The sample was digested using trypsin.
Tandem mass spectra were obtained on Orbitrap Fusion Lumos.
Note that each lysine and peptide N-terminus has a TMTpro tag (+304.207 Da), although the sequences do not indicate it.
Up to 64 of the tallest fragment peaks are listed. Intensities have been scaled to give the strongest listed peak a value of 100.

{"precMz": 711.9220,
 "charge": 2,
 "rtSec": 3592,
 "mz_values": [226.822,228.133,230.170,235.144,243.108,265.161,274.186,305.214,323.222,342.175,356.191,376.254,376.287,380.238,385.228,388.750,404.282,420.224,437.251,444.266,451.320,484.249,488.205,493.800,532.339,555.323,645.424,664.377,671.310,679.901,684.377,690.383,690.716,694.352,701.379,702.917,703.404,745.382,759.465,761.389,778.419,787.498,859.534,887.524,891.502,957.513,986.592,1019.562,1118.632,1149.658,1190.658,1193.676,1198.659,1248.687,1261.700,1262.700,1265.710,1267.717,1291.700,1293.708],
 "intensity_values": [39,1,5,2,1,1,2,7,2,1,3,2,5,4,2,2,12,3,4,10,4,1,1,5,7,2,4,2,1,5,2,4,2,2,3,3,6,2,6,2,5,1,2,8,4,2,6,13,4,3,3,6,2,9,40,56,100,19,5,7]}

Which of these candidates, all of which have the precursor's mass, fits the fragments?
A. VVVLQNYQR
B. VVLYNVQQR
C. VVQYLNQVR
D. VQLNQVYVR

VQLNQVYVR, labeled D.

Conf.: 99%
Labelled peaks:
y8	1019.562
b1	404.282
b5	887.524
b2	532.339
intact tag	305.214
b4	759.465
precursor-17^2+	703.404
b6	986.592
y6	778.419
a1	376.287
y7	891.502
b3	645.424
y3	437.251
internal-QLN	356.191
b7	1149.658
y3-17	420.224
precursor-18^2+	702.917
y6-17	761.389
y2	274.186
a5	859.534
y5	664.377
internal-QLNQ	484.249
internal-NQV	342.175